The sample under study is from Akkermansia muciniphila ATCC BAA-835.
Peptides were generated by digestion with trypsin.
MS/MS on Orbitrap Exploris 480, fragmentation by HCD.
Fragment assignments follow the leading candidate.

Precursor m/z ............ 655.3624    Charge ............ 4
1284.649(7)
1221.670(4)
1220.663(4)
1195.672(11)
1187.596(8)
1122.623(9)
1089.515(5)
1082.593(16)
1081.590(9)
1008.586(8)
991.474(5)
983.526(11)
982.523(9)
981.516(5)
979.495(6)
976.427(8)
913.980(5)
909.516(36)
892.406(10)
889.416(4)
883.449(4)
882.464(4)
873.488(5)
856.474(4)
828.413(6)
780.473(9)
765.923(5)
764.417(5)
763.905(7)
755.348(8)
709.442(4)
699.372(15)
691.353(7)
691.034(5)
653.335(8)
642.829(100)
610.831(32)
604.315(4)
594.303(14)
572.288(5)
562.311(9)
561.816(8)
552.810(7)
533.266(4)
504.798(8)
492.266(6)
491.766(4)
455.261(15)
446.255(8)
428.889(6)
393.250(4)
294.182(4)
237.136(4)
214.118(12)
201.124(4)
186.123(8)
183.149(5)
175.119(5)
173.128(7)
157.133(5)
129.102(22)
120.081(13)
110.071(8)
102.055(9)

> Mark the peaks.
175.119 [y1], 755.348 [y7], 892.406 [y8], 991.474 [y9], 1187.596 [y11], 594.303 [y11^2], 1284.649 [y12], 642.829 [y12^2], 428.889 [y12^3], 699.372 [y13^2], 709.442 [b6], 780.473 [b7], 909.516 [b8], 455.261 [b8^2], 1008.586 [b9], 504.798 [b9^2], 1122.623 [b10], 561.816 [b10^2], 691.353 [y7-CH4SO], 828.413 [y8-CH4SO], 610.831 [y12-CH4SO^2], 446.255 [b8-H2O^2], 552.810 [b10-H2O^2], 186.123 [int VN-CO], 214.118 [int VN], 237.136 [int VH], 294.182 [int PPV], 393.250 [int PPVV], 102.055 [imm E], 110.071 [imm H], 120.081 [imm F]

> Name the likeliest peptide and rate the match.
QLRPLTAEVNVLPPVVHGSAM[Oxidation]FAR
Certainty: confident, 98%

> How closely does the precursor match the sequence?
The mass error is +1.6 ppm, as the calculated m/z is 655.3613.

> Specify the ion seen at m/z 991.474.
The ion y9 gives the peak at m/z 991.474; it corresponds to the last 9 residues (VHGSAMFAR), charge 1+.

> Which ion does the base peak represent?
You are looking at y12^2 at m/z 642.829, which corresponds to the last 12 residues (PPVVHGSAMFAR), charge 2+.